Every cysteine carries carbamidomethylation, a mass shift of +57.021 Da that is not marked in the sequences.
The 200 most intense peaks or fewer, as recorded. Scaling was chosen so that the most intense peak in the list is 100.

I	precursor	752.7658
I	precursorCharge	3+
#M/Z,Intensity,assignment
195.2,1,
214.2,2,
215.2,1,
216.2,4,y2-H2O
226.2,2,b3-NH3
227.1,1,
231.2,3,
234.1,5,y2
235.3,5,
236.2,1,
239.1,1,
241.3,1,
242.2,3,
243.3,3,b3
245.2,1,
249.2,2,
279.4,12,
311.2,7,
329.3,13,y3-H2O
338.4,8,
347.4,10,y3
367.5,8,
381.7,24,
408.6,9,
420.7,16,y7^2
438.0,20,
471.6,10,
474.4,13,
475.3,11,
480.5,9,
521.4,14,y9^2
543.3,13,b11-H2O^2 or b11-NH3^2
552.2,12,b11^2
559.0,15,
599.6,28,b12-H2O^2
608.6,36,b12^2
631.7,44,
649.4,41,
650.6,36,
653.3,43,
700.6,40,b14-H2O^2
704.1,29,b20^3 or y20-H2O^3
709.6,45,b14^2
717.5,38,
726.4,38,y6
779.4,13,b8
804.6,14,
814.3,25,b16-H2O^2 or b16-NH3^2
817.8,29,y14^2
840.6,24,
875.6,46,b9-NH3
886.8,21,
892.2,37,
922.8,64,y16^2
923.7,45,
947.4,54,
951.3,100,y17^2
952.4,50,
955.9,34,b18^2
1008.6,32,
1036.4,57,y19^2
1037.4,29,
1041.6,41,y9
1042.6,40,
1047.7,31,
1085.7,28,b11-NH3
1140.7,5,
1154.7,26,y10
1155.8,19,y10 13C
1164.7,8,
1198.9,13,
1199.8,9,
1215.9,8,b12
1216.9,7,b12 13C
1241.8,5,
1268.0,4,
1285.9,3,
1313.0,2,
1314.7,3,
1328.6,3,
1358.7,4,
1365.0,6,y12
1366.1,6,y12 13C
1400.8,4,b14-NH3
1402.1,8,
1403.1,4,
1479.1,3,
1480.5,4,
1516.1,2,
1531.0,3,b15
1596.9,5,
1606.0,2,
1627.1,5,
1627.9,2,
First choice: QGGLGPIRIPLLSDLNHQISK - 99%
Mods: none; Molecular formula: C100H170N30O29; Precursor mass error: +0.3 ppm; Bonds covered: 13 of 20; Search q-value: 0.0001; Protein match: Peroxiredoxin-4 (Prdx4, O08807); Protein positions: 169-189; Species: Mus musculus

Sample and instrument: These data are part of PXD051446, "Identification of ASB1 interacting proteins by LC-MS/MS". The sample was sourced from Mus musculus. The proteins had been digested by trypsin. Measured on LTQ Orbitrap Velos. The fragment scans are low resolution (about ±0.5 m/z).